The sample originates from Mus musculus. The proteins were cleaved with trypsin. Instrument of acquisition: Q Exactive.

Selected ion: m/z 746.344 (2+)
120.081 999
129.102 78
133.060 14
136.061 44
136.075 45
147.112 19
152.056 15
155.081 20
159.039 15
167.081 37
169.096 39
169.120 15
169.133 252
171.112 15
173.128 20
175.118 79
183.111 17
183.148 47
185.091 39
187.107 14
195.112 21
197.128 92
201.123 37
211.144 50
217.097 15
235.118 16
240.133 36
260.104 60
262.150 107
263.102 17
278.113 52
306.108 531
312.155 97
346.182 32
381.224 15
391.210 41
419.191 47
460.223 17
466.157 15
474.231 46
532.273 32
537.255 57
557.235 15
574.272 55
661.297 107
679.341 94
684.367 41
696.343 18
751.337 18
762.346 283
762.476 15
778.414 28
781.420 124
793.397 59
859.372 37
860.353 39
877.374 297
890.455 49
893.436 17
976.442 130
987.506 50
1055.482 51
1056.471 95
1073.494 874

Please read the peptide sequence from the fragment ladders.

The precursor's neutral mass is 1490.673 Da, given m/z 746.344 and charge 2+.

y series read C-terminus first; origin at water plus a proton (19.018):
y1 175.118: +156.100 = R
y3 346.182: +171.064 = a gap consistent with G + N
y4 460.223: +114.041 = N
y5 574.272: +114.049 = N
y6 661.297: +87.025 = S
y7 762.346: +101.049 = T
y8 877.374: +115.028 = D
y9 976.442: +99.068 = V
y10 1073.494: +97.052 = P
Whole peptide (MH+) minus the last y ion: 418.19 = unidentified residues

Here is the b series, read from the N-terminus and starting from a proton (1.007):
b1 159.039: +158.032 = D with the terminal +43.01
b2 306.108: +147.069 = F
b3 419.191: +113.083 = L/I

The steps fix (carb)-DFLPVDTSNN{171.064}R, where a mass stands for residues that they leave open. L is written for L/I.

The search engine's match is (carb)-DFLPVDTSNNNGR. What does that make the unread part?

NG accounts for the 171.064 gap (calc. 171.064).
Peptide mass: 1490.675 Da (calculated).

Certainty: probable, 85%
Peak labels: y1 at 175.118, y3 at 346.182, y4 at 460.223, y5 at 574.272, y6 at 661.297, y7 at 762.346, y8 at 877.374, y9 at 976.442, y10 at 1073.494, y10++ at 537.255, b1 at 159.039, b2 at 306.108, b3 at 419.191, y5-NH3 at 557.235, y8-NH3 at 860.353, y10-H2O at 1055.482, y10-NH3 at 1056.471, a2 at 278.113, internal PV-CO at 169.133, internal LP-CO at 183.148, internal PV at 197.128, internal LP at 211.144, internal PVD at 312.155, immonium F at 120.081